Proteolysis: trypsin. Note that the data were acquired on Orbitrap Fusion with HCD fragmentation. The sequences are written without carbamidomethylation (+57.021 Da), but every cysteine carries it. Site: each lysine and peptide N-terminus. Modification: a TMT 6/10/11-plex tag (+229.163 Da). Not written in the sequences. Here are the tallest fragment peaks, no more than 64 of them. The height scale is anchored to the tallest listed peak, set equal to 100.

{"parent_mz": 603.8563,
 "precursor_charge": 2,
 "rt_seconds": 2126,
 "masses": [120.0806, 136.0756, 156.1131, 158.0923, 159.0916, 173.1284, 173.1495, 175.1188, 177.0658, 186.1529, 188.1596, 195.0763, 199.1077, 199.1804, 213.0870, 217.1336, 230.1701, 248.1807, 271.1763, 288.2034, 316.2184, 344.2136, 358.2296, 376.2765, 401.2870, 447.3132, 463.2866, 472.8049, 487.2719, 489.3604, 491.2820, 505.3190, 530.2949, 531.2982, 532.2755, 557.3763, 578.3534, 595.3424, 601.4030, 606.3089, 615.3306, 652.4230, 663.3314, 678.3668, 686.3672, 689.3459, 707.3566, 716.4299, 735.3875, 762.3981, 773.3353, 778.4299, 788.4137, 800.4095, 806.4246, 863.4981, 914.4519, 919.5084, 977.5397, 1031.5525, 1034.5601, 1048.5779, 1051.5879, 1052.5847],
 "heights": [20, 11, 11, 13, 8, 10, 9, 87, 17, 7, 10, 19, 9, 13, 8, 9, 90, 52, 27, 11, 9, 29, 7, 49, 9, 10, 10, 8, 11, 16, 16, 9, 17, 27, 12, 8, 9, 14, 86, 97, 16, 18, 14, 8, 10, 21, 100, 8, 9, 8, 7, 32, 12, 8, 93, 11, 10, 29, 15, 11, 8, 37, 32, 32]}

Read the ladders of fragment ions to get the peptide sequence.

The 2+ precursor at m/z 603.8563 corresponds to a neutral mass of 1205.698 Da.

y series from the C-terminal end, starting value H2O + H+ (19.018):
y1 175.1188: +156.1010 = R
y2 288.2034: +113.0846 = L/I
y3 401.2870: +113.0836 = L/I
y5 601.4030: +200.1160 = perhaps L/I + S, or T + V (order unknown)
y6 716.4299: +115.0269 = D
y7 863.4981: +147.0682 = F
Mass difference, last y ion to MH+: 343.21 = N with the terminal +229.16

b ions, from the N-terminus, starting at a proton (1.007):
b1 344.2136: +343.2063 = N with the terminal +229.16
b2 491.2820: +147.0684 = F
b3 606.3089: +115.0269 = D
b4 707.3566: +101.0477 = T
b5 806.4246: +99.0680 = V
b6 919.5084: +113.0838 = L/I
The gap from the last b ion to the whole peptide (MH+, less water) is 269.19, which corresponds to perhaps L/I + R (order unknown)

Matched peptide: NFDTVIIR. Calculated mass: 1205.697 Da. The masses do not tell L from I, so that choice is not read from the ladders.

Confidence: very high
Marked peaks:
- Imm-F, 120.0806
- y(1)-NH3, 158.0923
- y(1), 175.1188
- intact tag, 230.1701
- y(2)-NH3, 271.1763
- y(2), 288.2034
- a(1), 316.2184
- b(1), 344.2136
- y(3), 401.2870
- a(2), 463.2866
- b(2), 491.2820
- precursor-NH3++, 595.3424
- y(5), 601.4030
- b(3), 606.3089
- b(4)-H2O, 689.3459
- b(4), 707.3566
- y(6), 716.4299
- a(5), 778.4299
- b(5)-H2O, 788.4137
- b(5), 806.4246
- y(7), 863.4981
- b(6), 919.5084